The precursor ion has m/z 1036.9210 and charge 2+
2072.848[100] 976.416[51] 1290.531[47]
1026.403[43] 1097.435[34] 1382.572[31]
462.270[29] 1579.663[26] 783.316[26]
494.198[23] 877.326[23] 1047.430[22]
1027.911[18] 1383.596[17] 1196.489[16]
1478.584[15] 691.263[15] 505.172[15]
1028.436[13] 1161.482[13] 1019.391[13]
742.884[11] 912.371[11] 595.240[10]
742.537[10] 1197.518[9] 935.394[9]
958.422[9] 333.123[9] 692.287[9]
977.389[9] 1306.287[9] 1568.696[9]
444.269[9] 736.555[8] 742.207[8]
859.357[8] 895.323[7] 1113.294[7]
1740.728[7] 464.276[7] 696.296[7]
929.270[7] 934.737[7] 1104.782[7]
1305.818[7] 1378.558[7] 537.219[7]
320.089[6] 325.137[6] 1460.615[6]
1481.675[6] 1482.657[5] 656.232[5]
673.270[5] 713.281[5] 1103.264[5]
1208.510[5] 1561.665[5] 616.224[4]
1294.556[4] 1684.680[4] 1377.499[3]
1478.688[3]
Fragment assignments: {"494.20": "y4", "595.24": "y5 +T", "696.30": "y6 +T", "783.32": "y7 +S", "912.37": "y8 +E", "1026.40": "y9 +N", "1097.44": "y10 +A", "1196.49": "y11 +V", "1382.57": "y13 +GE", "1568.70": "y15 +SV", "1740.73": "y17 +GD", "333.12": "b3 +GQM[+15.9949]", "505.17": "b5 +GD", "691.26": "b7 +SV", "877.33": "b9 +GE", "976.42": "b10 +V", "1047.43": "b11 +A", "1161.48": "b12 +N", "1290.53": "b13 +E", "1478.58": "b15 +ST", "1579.66": "b16 +T", "673.27": "b7-H2O", "1460.62": "b15-H2O", "1561.67": "b16-H2O", "1027.91": "precursor-H2O^2+", "2072.85": "precursor"}
First choice: GQM[+15.9949]GDSVGEVANESTTC[+57.0215]SDL
Certainty: 99%
Modified residues: oxidation on M3 and carbamidomethylation on C17 | Formula: C79H129N23O38S2 | Calculated monoisotopic mass: 2071.8310 Da | Precursor mass error: -1.7 ppm | Backbone bonds with an ion: 11 of 19 | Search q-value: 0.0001 | Order taken from the database: G1-M3, G4-D5, S6-V7, G8-E9, C17-L20

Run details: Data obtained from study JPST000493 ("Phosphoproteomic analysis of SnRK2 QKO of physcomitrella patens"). Conditions of this sample: organism: Physcomitrella patens. Cleaved with trypsin. Instrument: TripleTOF 5600.